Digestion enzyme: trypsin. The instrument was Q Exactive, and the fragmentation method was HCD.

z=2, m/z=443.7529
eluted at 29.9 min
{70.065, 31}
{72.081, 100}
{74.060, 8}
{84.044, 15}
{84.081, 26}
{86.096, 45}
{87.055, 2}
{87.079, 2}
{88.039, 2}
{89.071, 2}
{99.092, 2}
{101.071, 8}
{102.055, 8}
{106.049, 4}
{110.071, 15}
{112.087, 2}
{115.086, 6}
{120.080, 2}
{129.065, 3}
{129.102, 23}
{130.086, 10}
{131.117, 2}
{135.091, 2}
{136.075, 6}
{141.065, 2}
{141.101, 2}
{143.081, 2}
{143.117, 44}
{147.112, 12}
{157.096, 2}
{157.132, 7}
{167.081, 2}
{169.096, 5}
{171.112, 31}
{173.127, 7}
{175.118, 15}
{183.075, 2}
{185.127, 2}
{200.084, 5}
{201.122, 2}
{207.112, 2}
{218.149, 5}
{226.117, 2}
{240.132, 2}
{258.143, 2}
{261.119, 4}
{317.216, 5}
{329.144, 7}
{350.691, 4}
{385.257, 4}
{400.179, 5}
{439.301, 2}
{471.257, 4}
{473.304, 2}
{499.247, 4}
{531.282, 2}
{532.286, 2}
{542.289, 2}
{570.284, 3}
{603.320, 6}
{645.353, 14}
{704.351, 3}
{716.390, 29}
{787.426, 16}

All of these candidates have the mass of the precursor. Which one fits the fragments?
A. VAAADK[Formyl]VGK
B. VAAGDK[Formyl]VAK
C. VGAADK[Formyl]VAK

VAAGDK[Formyl]VAK, listed as B. Series b and y, matched ions: 5 for A, 9 for B and 7 for C.

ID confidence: high
Fragment ions: 147.112 y1, 218.149 y2, 317.216 y3, 473.304 y4, 645.353 y6, 716.390 y7, 787.426 y8, 171.112 b2, 570.284 b6, 129.102 y1-H2O, 130.086 y1-NH3, 201.122 y2-NH3, 143.117 a2, 542.289 a6, 101.071 AG-CO internal, 115.086 AA-CO internal, 129.065 AG internal, 143.081 AA internal, 329.144 GDK[Formyl] internal, 400.179 AGDK[Formyl] internal, 72.081 imm(V), 84.081 imm(K-NH3), 88.039 imm(D)